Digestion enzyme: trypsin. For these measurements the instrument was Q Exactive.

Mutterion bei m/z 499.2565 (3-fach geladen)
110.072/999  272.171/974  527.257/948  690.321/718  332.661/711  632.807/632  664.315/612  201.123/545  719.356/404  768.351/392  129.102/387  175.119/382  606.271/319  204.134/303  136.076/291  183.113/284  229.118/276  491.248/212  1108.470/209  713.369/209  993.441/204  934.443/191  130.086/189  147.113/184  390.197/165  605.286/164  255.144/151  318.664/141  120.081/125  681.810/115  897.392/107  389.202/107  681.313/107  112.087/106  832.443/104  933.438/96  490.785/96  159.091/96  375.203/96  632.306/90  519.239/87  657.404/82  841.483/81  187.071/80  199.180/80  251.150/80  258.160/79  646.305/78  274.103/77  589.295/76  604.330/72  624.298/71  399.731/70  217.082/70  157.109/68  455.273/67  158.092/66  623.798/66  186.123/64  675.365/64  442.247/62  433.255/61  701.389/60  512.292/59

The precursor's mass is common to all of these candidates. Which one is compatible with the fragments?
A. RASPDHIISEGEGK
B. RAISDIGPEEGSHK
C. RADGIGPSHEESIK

A, that is, RASPDHIISEGEGK.

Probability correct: 0.99
Assignments:
147.113: y1 +K
204.134: y2 +G
390.197: y4 +GE
519.239: y5 +E
606.271: y6 +S
719.356: y7 +I
832.443: y8 +I
158.092: b3++ +RAS
527.257: b5 +PD
664.315: b6 +H
332.661: b6++
389.202: b7++ +I
129.102: y1-H2O
130.086: y1-NH3
186.123: y2-H2O
646.305: b6-H2O
274.103: SEG internal
110.072: immonium H
112.087: immonium R-NH3